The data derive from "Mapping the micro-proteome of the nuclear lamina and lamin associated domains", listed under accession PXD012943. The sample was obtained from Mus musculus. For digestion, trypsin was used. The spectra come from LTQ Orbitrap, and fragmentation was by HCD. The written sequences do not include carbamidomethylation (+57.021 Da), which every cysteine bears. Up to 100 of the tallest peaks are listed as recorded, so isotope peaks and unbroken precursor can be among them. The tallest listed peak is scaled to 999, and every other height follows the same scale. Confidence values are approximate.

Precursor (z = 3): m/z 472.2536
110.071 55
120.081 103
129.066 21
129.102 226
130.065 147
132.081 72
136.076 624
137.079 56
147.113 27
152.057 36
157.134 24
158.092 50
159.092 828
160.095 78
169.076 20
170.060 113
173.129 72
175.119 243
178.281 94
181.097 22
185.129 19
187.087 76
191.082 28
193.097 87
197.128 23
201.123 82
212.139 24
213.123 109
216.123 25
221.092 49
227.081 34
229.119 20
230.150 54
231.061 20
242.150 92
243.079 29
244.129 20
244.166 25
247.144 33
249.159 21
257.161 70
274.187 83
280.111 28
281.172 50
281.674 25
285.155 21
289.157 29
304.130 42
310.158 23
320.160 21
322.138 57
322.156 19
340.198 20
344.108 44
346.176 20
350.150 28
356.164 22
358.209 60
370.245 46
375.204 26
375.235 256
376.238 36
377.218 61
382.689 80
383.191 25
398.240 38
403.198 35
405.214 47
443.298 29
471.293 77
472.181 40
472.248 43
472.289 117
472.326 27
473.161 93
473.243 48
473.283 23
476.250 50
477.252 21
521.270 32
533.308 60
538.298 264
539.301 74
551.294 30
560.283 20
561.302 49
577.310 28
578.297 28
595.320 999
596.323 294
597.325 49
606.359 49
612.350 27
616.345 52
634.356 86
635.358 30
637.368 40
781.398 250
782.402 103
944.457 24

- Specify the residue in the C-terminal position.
  That is arginine (R).

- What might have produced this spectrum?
  TKAGLYWGYTVR
Estimated confidence: 99%
Alternative assignments: none

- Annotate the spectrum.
  175.119 = y1+ +R, 274.187 = y2+ +V, 375.235 = y3+ +T, 538.298 = y4+ +Y, 595.320 = y5+ +G, 781.398 = y6+ +W, 944.457 = y7+ +Y, 230.150 = b2+ +TK, 358.209 = b4+ +AG, 634.356 = b6+ +LY, 158.092 = y1-NH3+, 257.161 = y2-NH3+, 521.270 = y4-NH3+, 577.310 = y5-H2O+, 578.297 = y5-NH3+, 289.157 = y5-H2O++, 382.689 = y6-NH3++, 212.139 = b2-H2O+, 213.123 = b2-NH3+, 340.198 = b4-H2O+, 616.345 = b6-H2O+, 606.359 = a6+, 129.066 = internal AG, 173.129 = internal TV-CO, 193.097 = internal GY-CO, 201.123 = internal TV, 221.092 = internal GY, 242.150 = internal AGL, 304.130 = internal GYT-H2O, 322.138 = internal GYT, 322.156 = internal YW-CO, 350.150 = internal YW, 370.245 = internal KAGL, 405.214 = internal AGLY, 136.076 = immonium Y, 159.092 = immonium W, 137.079 = immonium Y isotope, 160.095 = immonium W isotope, 376.238 = y3+ isotope, 383.191 = y6-NH3++ isotope, 539.301 = y4+ isotope, 596.323 = y5+ isotope, 597.325 = y5+ 2nd isotope, 635.358 = b6+ isotope, 782.402 = y6+ isotope